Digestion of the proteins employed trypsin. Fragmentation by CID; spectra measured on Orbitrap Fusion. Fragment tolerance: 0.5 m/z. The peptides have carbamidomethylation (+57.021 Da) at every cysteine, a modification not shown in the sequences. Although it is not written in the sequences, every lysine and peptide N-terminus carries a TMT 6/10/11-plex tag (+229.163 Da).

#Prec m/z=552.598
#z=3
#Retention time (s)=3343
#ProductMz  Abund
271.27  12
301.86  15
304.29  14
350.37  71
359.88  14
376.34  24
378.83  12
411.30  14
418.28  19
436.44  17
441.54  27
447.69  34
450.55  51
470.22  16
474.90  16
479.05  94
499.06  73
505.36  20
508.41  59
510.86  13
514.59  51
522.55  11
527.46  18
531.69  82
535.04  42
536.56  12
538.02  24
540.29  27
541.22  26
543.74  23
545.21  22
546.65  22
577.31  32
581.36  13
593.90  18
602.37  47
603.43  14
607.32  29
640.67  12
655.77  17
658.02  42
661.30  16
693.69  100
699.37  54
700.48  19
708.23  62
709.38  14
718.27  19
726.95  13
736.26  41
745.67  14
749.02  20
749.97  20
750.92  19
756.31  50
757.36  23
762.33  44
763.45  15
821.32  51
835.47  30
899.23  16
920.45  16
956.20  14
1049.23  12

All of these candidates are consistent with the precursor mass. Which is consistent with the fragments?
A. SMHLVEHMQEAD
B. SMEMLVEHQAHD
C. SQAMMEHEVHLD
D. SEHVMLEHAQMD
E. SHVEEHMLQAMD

B. Matched b and y ions stand at 2 for A, 18 for B, 4 for C, 1 for D and 6 for E.

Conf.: almost certain, 99%
Ions assigned:
y2+ +HD: 271.27
y4+ +QA: 470.22
y5+ +H: 607.32
y5++: 304.29
y6+ +E: 736.26
y7+ +V: 835.47
y7++: 418.28
y8++ +L: 474.90
y9++ +M: 540.29
b3+ +SME: 577.31
b4+ +M: 708.23
b5+ +L: 821.32
b6+ +V: 920.45
b8++ +EH: 593.90
b9++ +Q: 658.02
b10++ +A: 693.69
b11++ +H: 762.33
b11+++: 508.41
prec-H2O+++: 546.65
b4+ isotope: 709.38